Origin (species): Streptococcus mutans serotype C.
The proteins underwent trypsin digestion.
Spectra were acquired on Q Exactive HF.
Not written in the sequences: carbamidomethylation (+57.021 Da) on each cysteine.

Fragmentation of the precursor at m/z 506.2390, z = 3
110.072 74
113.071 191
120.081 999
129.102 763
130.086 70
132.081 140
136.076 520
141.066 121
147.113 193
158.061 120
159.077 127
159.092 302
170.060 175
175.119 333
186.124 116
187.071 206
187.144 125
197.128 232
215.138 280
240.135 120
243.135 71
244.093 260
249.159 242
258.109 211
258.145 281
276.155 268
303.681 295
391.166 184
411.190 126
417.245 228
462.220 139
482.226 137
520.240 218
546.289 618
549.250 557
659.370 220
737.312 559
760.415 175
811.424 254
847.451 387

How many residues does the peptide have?
Residue count: 13.

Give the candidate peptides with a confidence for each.
  YINEFLGMSADEK (confidence 0.99)

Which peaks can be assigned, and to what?
120.081 → imm. F
129.102 → y1-H2O
130.086 → y1-NH3
136.076 → imm. Y
147.113 → y1
249.159 → a2
258.145 → y2-H2O
276.155 → y2
462.220 → y4
520.240 → b4
549.250 → y5
737.312 → y7
Likely co-fragmented peptide: ELADAAVSTIEIER, charge 3, m/z 506.27; its peaks: y1 175.119, b2 243.135, y3 417.245, y4 546.289, y5 659.370, y6 760.415, y7 847.451